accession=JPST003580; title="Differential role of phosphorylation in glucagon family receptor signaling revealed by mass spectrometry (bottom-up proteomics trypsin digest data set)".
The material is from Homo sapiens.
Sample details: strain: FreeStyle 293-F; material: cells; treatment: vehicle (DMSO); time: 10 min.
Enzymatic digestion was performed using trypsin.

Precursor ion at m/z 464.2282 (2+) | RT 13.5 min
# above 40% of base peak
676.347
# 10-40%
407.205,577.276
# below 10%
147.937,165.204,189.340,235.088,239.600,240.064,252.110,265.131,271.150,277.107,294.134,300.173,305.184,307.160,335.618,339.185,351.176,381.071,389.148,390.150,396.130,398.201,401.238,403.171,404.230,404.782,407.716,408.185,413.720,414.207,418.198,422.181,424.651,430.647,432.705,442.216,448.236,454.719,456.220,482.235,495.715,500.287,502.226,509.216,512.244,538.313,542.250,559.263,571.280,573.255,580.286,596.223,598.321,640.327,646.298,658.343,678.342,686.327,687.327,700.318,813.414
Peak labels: y3 = 448.236 | y4 = 577.276 | y5 = 676.347 | y6 = 813.414 | y6²⁺ = 407.205 | b2 = 252.110 | b3 = 351.176 | y4-H2O = 559.263 | y5-H2O = 658.343 | y6-H2O²⁺ = 398.201 | int(VEC[Carbamidomethyl]) = 389.148
Likeliest peptide: [Carbamidomethyl]-GHVEC[Carbamidomethyl]LR [0.80]; alternatively something unlisted [0.20]
Measured neutral mass: 926.442 Da